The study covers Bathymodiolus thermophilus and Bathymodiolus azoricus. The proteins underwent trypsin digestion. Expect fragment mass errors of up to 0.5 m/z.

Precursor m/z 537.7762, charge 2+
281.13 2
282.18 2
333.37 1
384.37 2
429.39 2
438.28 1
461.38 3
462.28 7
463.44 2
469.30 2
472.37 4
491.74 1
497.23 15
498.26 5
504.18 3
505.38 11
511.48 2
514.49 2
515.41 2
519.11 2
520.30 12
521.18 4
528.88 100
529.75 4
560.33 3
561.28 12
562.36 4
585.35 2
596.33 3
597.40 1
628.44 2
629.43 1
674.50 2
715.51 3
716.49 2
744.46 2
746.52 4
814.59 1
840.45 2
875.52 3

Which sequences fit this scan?
QASNIVEDAK (prob. 0.98)

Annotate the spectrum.
parent-H2O^2+ = 528.88; b5-NH3 = 497.23; y5 = 561.28; y4 = 462.28; b5-NH3 iso1 = 498.26; y5 iso1 = 562.36; b6-NH3 = 596.33; y8 = 875.52; a6 = 585.35; b8-NH3 = 840.45; b4-NH3 = 384.37; y4 iso1 = 463.44; b6-NH3 iso1 = 597.40

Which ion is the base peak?
Ion: parent-H2O^2+. m/z: 528.88. Corresponds to the whole peptide after loss of water.

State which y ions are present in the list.
y4, y5 and y8.